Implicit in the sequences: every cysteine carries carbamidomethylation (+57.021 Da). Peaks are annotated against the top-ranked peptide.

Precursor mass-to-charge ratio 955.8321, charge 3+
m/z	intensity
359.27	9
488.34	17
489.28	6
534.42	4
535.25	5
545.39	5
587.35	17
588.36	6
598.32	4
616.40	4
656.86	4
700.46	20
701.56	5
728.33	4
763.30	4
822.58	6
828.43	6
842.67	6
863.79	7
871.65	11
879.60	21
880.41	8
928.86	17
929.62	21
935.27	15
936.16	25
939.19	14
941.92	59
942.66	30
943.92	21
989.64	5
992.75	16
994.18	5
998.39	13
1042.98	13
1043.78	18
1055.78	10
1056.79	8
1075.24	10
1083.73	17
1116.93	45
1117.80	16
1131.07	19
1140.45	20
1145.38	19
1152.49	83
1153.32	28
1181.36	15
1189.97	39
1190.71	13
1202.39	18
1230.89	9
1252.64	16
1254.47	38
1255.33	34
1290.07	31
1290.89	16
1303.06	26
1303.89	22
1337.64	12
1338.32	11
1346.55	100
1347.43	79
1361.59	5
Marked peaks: 359.27 -> y3+ +AIR, 488.34 -> y4+ +E, 587.35 -> y5+ +V, 700.46 -> y6+ +L, 871.65 -> y7+ +K(carb), 942.66 -> y8+ +A, 1055.78 -> y9+ +L, 928.86 -> y17++, 992.75 -> y18++ +Q, 1042.98 -> y19++ +T, 1116.93 -> y20++ +F, 1152.49 -> y21++ +A, 1252.64 -> y23++ +TV, 1303.06 -> y24++ +T, 998.39 -> b19++, 1083.73 -> b20++ +K(carb), 1140.45 -> b21++ +L, 1189.97 -> b22++ +V, 1254.47 -> b23++ +E, 1290.07 -> b24++ +A, 1346.55 -> b25++ +I, 545.39 -> b5-H2O+, 616.40 -> b6-H2O+, 763.30 -> b7-H2O+, 1131.07 -> b21-H2O++, 535.25 -> a5+, 489.28 -> y4+ isotope, 588.36 -> y5+ isotope, 701.56 -> y6+ isotope
Rank 1: TCTTVAFTQVNSEDKGALAK(carb)LVEAIR
ID confidence: moderate, 80%
Competing matches: TCTTVAFTQVNSEDK(carb)GALAKLVEAIR (very weak, 10%)
Positional isomers that this scan does not fully resolve.

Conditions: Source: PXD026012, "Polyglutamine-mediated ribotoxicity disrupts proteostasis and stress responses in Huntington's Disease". The study's record names Homo sapiens and Mus musculus. The sample: method: CID, ion trap MS/MS peak list (MaxQuant). Enzyme: trypsin. Fragment masses are of low resolution, good to about 0.5 m/z.